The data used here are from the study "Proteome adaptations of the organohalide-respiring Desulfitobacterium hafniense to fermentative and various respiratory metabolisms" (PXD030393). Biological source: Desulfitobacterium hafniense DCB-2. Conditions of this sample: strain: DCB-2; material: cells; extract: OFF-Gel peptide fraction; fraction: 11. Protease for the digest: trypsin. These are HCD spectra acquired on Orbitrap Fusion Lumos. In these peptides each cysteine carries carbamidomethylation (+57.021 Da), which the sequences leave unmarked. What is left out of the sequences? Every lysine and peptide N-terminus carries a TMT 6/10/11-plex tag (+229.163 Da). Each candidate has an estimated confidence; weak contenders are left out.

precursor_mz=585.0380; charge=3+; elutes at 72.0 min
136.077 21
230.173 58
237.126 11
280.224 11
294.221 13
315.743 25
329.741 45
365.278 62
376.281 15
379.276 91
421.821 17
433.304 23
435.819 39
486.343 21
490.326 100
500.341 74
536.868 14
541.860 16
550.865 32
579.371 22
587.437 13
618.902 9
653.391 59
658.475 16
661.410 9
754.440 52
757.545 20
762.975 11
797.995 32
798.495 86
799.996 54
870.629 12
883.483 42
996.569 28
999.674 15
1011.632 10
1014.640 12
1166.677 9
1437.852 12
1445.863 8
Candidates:
  KAVIETYGGK [very high, 99%]
Modified residues: only the fixed ones | Formula: C72[13C]12H140N15[15N]3O21 | Precursor error: +9.6 ppm | Intensity explained: 65% | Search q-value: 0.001 | Neutral mass: 1752.092 Da
Fragment assignments: 376.281 y1 +K, 433.304 y2 +G, 490.326 y3 +G, 653.391 y4 +Y, 754.440 y5 +T, 883.483 y6 +E, 996.569 y7 +I, 1166.677 y9 +AV, 587.437 b1 +K, 294.221 b1++, 658.475 b2 +A, 329.741 b2++, 757.545 b3 +V, 379.276 b3++, 870.629 b4 +I, 435.819 b4++, 999.674 b5 +E, 500.341 b5++, 550.865 b6++ +T, 541.860 b6-H2O++, 136.077 imm Y, 230.173 cleaved tag